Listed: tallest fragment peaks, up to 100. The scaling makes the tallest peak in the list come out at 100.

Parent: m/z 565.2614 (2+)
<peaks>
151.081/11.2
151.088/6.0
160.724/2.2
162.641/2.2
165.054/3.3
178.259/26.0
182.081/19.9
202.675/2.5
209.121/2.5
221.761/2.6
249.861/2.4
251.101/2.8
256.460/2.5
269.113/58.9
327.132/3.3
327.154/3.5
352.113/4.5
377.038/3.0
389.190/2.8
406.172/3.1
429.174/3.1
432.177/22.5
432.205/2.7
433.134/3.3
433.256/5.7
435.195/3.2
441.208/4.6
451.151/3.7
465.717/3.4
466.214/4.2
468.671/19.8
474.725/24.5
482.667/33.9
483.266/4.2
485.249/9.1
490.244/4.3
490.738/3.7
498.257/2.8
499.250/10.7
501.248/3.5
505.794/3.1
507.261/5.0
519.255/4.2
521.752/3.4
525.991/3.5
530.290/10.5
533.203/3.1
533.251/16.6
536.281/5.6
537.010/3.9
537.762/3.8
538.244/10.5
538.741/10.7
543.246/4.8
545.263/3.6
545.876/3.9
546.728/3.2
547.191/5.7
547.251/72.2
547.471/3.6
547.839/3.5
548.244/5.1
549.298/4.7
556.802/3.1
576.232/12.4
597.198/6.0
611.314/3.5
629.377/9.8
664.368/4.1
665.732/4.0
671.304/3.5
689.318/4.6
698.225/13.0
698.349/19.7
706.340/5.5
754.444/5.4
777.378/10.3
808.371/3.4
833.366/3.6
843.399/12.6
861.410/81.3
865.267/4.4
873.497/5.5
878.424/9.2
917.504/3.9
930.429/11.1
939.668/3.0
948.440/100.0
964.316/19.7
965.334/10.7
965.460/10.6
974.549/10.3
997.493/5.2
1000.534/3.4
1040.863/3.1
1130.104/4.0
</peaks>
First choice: QPAGSLGSYSY
Match probability: 0.98
Molecular formula: C50H72N12O18; Error: -0.4 ppm; Intensity explained: 39%; Backbone bonds with an ion: 7 of 10; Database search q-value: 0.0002; Protein's organism: Homo sapiens; Neutral mass: 1128.508 Da; Residues whose order the peaks leave open: Q1-A3, G4-S5
Peaks accounted for: 182.081 -> y1, 269.113 -> y2, 432.177 -> y3, 576.232 -> y5, 689.318 -> y6, 833.366 -> y8, 441.208 -> b5, 611.314 -> b7, 698.349 -> b8, 861.410 -> b9, 948.440 -> b10, 251.101 -> y2-18, 671.304 -> y6-18, 536.281 -> b6-18, 843.399 -> b9-18, 930.429 -> b10-18
Probably mixed in: RVLPYPFTH/2 at m/z 565.31, with 501.248 -> y4, 629.377 -> b5, 873.497 -> b7, 974.549 -> b8

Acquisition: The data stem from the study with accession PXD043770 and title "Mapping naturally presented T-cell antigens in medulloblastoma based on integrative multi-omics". The sample derives from Homo sapiens. Sample conditions: material: brain tumor tissue; clinical group: medulloblastoma; extract: HLA class I immunoprecipitation (W6/32). Data were acquired on peptides that had not been treated with a protease. Setup: Orbitrap Fusion Lumos, CID.